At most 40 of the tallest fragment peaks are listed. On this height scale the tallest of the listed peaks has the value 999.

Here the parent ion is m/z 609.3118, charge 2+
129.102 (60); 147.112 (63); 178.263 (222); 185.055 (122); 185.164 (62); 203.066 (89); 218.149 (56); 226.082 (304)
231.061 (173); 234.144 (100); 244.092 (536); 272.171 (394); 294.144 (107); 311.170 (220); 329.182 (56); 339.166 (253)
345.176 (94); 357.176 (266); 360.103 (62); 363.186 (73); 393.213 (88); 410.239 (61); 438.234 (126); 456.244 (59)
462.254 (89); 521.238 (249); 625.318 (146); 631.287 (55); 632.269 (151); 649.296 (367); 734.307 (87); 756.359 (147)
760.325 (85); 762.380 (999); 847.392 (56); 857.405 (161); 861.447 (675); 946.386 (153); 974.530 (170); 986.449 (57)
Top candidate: ENIVIQC(+71.04)EAK (75%)
Precursor neutral mass: 1216.609 Da
Interpreted peaks:
y1-H2O 129.102
y1 147.112
y2 218.149
b2-H2O 226.082
b2 244.092
a3 329.182
b3-H2O 339.166
b3 357.176
b4-H2O 438.234
b4 456.244
y4 521.238
y5-H2O 631.287
y5-NH3 632.269
y5 649.296
y6 762.380
y7 861.447
y8 974.530

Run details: Experimental condition: organism: Papio (baboon). Digested with trypsin. How were the spectra acquired? On Orbitrap Fusion Lumos, using HCD.